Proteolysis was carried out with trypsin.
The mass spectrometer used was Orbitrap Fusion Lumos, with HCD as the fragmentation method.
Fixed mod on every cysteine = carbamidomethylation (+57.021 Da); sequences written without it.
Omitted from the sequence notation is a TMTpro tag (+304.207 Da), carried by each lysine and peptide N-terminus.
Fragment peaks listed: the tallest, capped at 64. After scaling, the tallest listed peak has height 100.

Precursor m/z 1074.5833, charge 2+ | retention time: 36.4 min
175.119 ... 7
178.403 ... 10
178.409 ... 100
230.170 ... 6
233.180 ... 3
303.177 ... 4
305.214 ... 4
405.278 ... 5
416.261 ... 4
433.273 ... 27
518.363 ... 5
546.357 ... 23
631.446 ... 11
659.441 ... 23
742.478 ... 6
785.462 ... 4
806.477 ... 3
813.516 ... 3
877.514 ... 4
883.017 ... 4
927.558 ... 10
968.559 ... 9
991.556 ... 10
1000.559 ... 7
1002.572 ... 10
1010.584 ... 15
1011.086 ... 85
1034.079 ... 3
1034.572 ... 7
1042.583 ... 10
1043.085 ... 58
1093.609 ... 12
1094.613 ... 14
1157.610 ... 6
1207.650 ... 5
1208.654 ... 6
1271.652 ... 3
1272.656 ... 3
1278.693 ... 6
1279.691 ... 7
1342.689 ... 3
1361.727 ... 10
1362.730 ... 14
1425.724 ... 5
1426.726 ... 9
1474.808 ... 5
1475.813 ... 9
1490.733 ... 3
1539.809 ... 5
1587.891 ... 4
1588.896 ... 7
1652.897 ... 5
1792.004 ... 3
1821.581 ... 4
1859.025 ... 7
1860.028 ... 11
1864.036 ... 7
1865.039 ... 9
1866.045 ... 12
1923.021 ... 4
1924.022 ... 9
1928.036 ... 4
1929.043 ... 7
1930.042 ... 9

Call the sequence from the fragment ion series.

Precursor (2+) at m/z 1074.5833: neutral mass 2147.152 Da.

Stepping through the y ions from the C-terminus, beginning from water plus a proton (19.018):
y1 175.119: +156.101 = R
y2 303.177: +128.058 = Q
y3 416.261: +113.084 = L/I
y? 785.462: +369.201 = an unread stretch
y? 1157.610: +372.148 = tentatively W + W
y? 1271.652: +114.042 = N
y? 1342.689: +71.037 = A
Beyond the last y ion, up to the whole peptide (MH+): 805.47 = an unread stretch

Start at 1.007 (a proton) and follow the b series from the N-terminus:
b1 433.273: +432.266 = Q with the terminal +304.21
b2 546.357: +113.084 = L/I
b3 659.441: +113.084 = L/I
b4 806.477: +147.036 = M(+15.99)
b5 877.514: +71.037 = A
b6 991.556: +114.042 = N

That gives QLLM(ox)AN[372.148 Da][369.201 Da]LQR; these steps do not settle the rest. Each L may be isoleucine.

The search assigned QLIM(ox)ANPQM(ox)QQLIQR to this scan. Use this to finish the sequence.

372.148 Da is PQM(ox), whose residues add up to 372.147.
369.201 Da is QQL, whose residues add up to 369.201.
The peptide's calculated mass is 2147.152 Da.

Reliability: 99%
Annotated peaks:
175.119 → y1
303.177 → y2
305.214 → cleaved tag
405.278 → a1
416.261 → y3
433.273 → b1
518.363 → a2
546.357 → b2
631.446 → a3
659.441 → b3
742.478 → b4-CH4SO
785.462 → y6
806.477 → b4
813.516 → b5-CH4SO
877.514 → b5
927.558 → b6-CH4SO
991.556 → b6
1042.583 → p-CH4SO 2+
1093.609 → y9-CH4SO
1094.613 → y9-CH4SO isotope
1157.610 → y9
1207.650 → y10-CH4SO
1208.654 → y10-CH4SO isotope
1271.652 → y10
1272.656 → y10 isotope
1278.693 → y11-CH4SO
1279.691 → y11-CH4SO isotope
1342.689 → y11
1425.724 → y12-CH4SO